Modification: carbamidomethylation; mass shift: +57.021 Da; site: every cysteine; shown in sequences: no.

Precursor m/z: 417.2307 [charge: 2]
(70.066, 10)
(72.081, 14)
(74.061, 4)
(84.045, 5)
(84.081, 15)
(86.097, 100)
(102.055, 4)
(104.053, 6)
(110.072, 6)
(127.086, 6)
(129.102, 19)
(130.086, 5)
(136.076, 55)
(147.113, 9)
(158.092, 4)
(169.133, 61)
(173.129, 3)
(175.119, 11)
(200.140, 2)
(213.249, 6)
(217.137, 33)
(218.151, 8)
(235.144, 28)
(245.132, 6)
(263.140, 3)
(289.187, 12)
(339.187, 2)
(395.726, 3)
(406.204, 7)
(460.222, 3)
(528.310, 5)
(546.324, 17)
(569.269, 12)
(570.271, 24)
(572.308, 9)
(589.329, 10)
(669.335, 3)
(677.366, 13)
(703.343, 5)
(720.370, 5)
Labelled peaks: y1 +K at 147.113, y2 +A at 218.151, y3 +A at 289.187, y5 +EK[Carbamyl] at 589.329, y6 +M at 720.370, b2 +LM at 245.132, y1-H2O at 129.102, y1-NH3 at 130.086, y2-H2O at 200.140, y5-NH3 at 572.308, y6-NH3 at 703.343, b6-H2O at 669.335, a2 at 217.137, E-H2O immonium at 84.045, K-NH3 immonium at 84.081, L/I immonium at 86.097, E immonium at 102.055, M immonium at 104.053
Putative IDs:
- LMEK[Carbamyl]AAK | likely
- [Carbamyl]-LMEKAAK | unlikely
Protein's organism: Dreissena polymorpha

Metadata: The sample was obtained from Dreissena polymorpha. Enzymatic digestion was performed using trypsin. Instrument of acquisition: Q Exactive HF.